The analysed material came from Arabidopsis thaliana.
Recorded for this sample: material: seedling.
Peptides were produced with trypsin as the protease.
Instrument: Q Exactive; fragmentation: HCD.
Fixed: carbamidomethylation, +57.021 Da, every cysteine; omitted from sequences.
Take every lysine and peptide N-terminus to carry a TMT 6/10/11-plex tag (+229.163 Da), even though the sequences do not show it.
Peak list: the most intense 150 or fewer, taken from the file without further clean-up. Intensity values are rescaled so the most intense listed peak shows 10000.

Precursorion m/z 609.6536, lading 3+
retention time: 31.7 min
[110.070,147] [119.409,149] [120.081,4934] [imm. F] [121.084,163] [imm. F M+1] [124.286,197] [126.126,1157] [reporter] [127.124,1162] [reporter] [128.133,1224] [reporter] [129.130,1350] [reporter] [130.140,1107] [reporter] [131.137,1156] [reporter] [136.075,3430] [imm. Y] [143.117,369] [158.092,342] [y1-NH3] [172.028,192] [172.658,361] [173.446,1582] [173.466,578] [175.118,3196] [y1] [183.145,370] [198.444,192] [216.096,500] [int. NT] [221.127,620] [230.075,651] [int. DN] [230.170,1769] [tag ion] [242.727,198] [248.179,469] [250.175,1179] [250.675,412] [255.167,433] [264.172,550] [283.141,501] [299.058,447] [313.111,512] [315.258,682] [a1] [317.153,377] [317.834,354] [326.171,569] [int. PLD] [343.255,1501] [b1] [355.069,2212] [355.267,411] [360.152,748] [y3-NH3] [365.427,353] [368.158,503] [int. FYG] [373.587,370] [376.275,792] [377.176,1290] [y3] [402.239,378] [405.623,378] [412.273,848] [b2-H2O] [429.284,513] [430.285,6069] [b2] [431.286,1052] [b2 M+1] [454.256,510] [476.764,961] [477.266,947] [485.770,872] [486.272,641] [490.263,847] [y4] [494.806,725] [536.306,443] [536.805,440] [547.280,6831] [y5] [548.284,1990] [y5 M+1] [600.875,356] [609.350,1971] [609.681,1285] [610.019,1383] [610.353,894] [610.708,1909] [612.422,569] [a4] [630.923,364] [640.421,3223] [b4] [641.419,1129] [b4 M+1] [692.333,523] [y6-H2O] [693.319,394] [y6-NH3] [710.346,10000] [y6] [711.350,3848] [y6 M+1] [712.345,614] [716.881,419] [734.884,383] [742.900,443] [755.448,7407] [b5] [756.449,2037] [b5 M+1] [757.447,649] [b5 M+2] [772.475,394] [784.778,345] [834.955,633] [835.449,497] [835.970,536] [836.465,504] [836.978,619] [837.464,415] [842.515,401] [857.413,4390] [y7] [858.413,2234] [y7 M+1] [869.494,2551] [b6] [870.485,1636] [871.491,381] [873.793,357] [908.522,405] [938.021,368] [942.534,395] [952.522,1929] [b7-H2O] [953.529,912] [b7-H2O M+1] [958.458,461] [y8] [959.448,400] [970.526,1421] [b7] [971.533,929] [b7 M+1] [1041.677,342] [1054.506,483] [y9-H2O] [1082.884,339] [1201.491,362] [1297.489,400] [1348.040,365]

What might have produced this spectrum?
ISPLDNTFYGLSDR (confidence 99%)